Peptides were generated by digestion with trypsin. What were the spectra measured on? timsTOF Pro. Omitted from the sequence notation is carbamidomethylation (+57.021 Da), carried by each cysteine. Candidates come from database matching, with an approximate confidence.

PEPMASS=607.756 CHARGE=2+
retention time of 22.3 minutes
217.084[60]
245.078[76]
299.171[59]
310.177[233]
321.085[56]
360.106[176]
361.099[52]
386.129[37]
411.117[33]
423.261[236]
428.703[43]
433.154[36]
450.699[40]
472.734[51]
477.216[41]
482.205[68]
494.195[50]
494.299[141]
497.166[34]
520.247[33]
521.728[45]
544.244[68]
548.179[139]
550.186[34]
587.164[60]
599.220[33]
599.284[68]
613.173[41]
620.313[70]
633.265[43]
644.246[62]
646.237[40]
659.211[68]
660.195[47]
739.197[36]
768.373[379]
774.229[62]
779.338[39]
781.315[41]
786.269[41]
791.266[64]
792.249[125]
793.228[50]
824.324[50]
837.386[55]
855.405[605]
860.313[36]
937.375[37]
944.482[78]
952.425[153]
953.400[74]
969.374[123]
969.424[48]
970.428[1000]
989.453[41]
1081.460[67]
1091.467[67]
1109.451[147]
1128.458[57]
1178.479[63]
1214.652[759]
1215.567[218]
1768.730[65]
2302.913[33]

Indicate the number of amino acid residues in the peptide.
Its length is 10 residues.

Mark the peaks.
y2 (310.177), y3 (423.261), y4 (494.299), y6 (768.373), y7 (855.405), y8 (970.428), b2 (245.078), b3 (360.106), b7 (792.249), y8-H2O (952.425), y8-NH3 (953.400), y9-H2O (1081.460), a2 (217.084), internal-NAL (299.171), internal-SCNA (433.154)

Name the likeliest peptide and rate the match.
1. DEDSCNALYK (confidence 0.99)

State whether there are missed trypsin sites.
Zero.

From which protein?
Spectrin alpha chain (EDS130_LOCUS7387, A0A813WB21, Adineta ricciae), residues 827 to 836 (not unique: other genes encoding it, 9).